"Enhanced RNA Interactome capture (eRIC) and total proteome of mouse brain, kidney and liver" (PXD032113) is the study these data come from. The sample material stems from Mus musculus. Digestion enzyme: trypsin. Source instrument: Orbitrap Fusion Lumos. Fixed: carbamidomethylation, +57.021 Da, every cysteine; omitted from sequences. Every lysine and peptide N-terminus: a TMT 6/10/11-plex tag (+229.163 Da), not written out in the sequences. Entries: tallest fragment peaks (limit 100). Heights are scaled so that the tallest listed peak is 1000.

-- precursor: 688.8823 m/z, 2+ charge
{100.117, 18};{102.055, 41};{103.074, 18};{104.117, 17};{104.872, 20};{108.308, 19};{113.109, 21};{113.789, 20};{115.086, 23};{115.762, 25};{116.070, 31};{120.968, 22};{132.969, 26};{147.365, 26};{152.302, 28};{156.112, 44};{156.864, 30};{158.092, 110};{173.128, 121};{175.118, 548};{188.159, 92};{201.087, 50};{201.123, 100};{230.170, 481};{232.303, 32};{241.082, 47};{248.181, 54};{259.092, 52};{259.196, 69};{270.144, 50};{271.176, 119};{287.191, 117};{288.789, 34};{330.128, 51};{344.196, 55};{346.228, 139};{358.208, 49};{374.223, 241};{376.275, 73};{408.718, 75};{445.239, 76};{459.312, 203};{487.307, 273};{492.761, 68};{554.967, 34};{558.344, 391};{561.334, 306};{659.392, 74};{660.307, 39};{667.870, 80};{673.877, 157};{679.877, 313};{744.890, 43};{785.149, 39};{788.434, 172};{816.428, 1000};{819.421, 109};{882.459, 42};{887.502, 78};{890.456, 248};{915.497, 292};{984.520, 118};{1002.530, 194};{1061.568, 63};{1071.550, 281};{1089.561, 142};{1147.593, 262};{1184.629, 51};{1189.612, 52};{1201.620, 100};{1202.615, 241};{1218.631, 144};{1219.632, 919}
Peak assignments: 816.428 -> b6+, 175.118 -> y1+, 230.170 -> whole tag, 558.344 -> b4+, 679.877 -> p-H2O++, 561.334 -> y5+, 915.497 -> b7+, 1071.550 -> b9-H2O+, 487.307 -> b3+, 890.456 -> y8+, 374.223 -> b2+, 459.312 -> a3+, 1002.530 -> b8+, 788.434 -> a6+, 1089.561 -> b9+, 346.228 -> a2+, 173.128 -> SI-CO internal, 271.176 -> y2-NH3+, 984.520 -> b8-H2O+, 287.191 -> b1+, 158.092 -> y1-NH3+, 819.421 -> y7+, 201.123 -> SI internal, 887.502 -> a7+, 445.239 -> y4-NH3+, 259.196 -> a1+, 1061.568 -> a9+, 259.092 -> EE internal, 330.128 -> AEE internal, 1184.629 -> b10-H2O+, 201.087 -> AE internal, 358.208 -> y3-NH3+, 241.082 -> EE-H2O internal, 102.055 -> imm. E
Interpretation: GSIAEEVSSIR (confidence 0.99)
Modifications: only the fixed ones | Molecular formula: C55[13C]4H102N15[15N]O21 | Monoisotopic mass: 1375.7510 Da | Mass error: -0.7 ppm | Share of listed intensity explained: 68% | Taxon: Mus musculus